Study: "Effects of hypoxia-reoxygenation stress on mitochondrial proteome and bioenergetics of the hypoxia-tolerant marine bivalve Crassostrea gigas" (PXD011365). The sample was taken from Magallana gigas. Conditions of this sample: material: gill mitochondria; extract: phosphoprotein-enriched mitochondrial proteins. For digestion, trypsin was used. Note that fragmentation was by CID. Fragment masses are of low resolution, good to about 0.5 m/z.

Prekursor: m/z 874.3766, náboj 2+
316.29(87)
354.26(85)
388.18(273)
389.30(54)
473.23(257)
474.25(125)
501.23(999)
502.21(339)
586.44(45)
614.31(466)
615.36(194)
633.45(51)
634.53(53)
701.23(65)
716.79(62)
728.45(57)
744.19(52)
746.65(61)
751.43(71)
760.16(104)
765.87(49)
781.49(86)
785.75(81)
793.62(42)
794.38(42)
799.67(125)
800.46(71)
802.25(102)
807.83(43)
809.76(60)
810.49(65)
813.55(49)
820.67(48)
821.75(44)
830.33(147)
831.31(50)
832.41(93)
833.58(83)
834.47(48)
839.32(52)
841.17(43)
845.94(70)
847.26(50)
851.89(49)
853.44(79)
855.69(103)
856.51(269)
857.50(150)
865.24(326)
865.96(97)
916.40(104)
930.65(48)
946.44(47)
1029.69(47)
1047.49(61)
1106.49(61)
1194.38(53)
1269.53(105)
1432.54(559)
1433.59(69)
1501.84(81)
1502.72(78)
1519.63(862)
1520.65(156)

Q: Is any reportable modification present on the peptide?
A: Yes; carbamidomethylation on C9.

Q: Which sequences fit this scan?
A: VPDQNFMNC[Carbamidomethyl]YYSPL
Probability correct: 0.99

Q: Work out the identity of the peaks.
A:
316.29	y(3)
701.23	b(6)
802.25	y(6)
832.41	b(7)
865.24	precursor-H2O 2+
916.40	y(7)
946.44	b(8)
1047.49	y(8)
1106.49	b(9)
1194.38	y(9)
1269.53	b(10)
1432.54	b(11)
1433.59	b(11) M+1
1519.63	b(12)
1520.65	b(12) M+1

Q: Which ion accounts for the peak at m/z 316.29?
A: What appears at m/z 316.29 is y(3), namely the last 3 residues (SPL), charge 1+.

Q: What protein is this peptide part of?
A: Apextrin C-terminal domain-containing protein (A0A8W8LXT0), residues 213 to 226 (other genes whose proteins hold it: 1).

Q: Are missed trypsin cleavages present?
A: None present.